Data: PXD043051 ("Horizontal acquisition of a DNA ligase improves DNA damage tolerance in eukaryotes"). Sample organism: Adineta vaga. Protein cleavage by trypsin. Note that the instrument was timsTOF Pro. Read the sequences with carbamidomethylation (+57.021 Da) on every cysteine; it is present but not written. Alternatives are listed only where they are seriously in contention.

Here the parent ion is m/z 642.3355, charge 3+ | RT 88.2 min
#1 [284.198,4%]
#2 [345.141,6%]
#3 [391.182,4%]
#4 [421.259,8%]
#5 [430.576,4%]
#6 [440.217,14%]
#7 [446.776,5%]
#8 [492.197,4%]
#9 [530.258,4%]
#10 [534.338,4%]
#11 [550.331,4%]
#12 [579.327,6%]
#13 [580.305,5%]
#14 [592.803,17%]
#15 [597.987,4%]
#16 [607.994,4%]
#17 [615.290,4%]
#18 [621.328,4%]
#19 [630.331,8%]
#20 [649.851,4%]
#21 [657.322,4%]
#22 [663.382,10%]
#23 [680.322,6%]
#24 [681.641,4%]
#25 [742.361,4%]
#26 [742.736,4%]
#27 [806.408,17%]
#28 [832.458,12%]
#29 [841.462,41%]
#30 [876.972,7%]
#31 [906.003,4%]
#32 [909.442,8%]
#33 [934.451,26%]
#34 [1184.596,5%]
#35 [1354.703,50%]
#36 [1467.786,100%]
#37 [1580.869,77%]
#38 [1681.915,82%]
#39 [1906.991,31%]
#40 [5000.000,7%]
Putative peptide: DGATILGIHIEGPFIDEK
Match confidence: highly likely
Mods: none
Calculated mass: 1923.9942 Da
Share of listed intensity explained: 74%
Bond coverage: 8 of 17
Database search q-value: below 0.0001
Order taken from the database: D1-G2, G7-I8, H9-I10, E11-I15, D16-K18
Matched peaks: [(284.198, "ILG internal"), (345.141, "b4"), (391.182, "y3"), (421.259, "LGIH internal"), (440.217, "b5-H2O"), (580.305, "b12-H2O²⁺"), (592.803, "y10²⁺"), (832.458, "y15-H2O²⁺"), (841.462, "y15²⁺"), (876.972, "y16²⁺"), (934.451, "y8"), (1184.596, "y10"), (1354.703, "y12"), (1467.786, "y13"), (1580.869, "y14"), (1681.915, "y15")]